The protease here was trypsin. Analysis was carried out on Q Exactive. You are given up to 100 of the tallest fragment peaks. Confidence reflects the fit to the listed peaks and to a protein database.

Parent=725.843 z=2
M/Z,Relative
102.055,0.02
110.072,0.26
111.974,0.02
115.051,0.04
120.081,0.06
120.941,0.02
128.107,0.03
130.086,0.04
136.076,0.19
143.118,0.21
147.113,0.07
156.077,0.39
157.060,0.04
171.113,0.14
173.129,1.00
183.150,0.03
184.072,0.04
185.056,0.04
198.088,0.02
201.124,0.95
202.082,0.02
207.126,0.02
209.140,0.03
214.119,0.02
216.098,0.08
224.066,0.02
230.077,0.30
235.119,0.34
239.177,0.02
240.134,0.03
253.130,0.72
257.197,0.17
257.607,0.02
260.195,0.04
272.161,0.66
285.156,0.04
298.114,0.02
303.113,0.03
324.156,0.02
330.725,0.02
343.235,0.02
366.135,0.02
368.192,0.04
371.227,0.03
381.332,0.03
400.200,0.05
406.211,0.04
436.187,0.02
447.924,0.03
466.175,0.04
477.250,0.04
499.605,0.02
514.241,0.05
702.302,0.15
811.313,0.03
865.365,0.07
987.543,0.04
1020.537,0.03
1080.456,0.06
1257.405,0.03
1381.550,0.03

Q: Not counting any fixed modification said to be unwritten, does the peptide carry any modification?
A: No modifications to list.

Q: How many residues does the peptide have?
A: A total of 13 residues.

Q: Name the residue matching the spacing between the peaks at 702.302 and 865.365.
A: The match is tyrosine (Y): gap 163.063, residue mass 163.063.

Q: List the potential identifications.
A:
#1 SIAVNTYGMNFPH (high)

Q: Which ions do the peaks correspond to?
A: [(110.072, "immonium H"), (120.081, "immonium F"), (136.076, "immonium Y"), (143.118, "int AV-CO"), (156.077, "y1"), (171.113, "int AV"), (173.129, "a2"), (198.088, "int NT-H2O"), (201.124, "b2"), (214.119, "int VN"), (216.098, "int NT"), (235.119, "y2-H2O"), (253.130, "y2"), (272.161, "b3"), (285.156, "int AVN"), (303.113, "int GMN"), (343.235, "a4"), (371.227, "b4"), (400.200, "y3"), (436.187, "int NTYG"), (466.175, "int YGMN"), (514.241, "y4"), (702.302, "y6"), (865.365, "y7"), (1080.456, "y9")]

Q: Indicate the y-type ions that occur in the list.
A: y1, y2, y3, y4, y6, y7 and y9.

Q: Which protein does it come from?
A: Flagellar filament outer layer protein (HMPREF9195_02104, A0AA87TE87, Treponema medium), residues 184 to 196 (shared; other genes: 1).